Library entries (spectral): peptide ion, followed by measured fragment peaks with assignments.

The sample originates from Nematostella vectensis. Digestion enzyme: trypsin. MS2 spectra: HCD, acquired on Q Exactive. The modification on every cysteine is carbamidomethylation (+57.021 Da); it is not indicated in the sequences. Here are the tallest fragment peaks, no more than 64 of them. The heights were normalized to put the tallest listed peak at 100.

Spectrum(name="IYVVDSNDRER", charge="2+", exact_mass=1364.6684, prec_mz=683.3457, mz=[97.726, 101.072, 102.055, 110.072, 112.088, 127.087, 129.103, 133.044, 136.076, 147.113, 148.061, 155.083, 171.077, 175.119, 186.088, 199.072, 230.636, 244.131, 244.167, 249.160, 262.086, 263.140, 264.083, 277.155, 286.152, 290.081, 292.079, 304.163, 361.118, 363.119, 376.224, 388.221, 388.687, 388.737, 445.243, 460.264, 495.736, 545.269, 584.269, 626.798, 627.307, 654.309, 655.396, 656.386, 674.341, 674.833, 758.354, 759.340, 776.365, 841.434, 842.443, 873.393, 874.368, 906.420, 973.435, 990.456, 1002.472, 1072.507, 1089.529, 1163.562, 1164.581, 1191.561, 1209.566, 1235.564], intensity=[7, 8, 6, 11, 6, 4, 32, 20, 38, 9, 6, 8, 7, 38, 4, 11, 7, 7, 6, 55, 19, 8, 6, 76, 4, 22, 11, 9, 16, 9, 30, 12, 100, 4, 21, 37, 4, 14, 8, 16, 11, 12, 13, 18, 14, 24, 4, 9, 11, 7, 11, 10, 17, 8, 23, 7, 7, 21, 8, 4, 3, 12, 9, 3], assignment=["", "", "immonium E", "", "immonium R-NH3", "", "", "", "immonium Y", "", "", "", "", "y1", "", "", "", "", "", "a2", "", "internal-YV", "", "b2", "y2-H2O", "", "", "y2", "", "", "b3", "", "y6²⁺", "", "", "y3", "y8²⁺", "y9²⁺", "", "y10²⁺", "", "", "", "", "p-H2O²⁺", "p-NH3²⁺", "y6-H2O", "y6-NH3", "y6", "", "", "", "y7-NH3", "b8", "y8-NH3", "y8", "", "y9-NH3", "y9", "", "", "b10", "", "y10-NH3"])
Estimated probability: 99%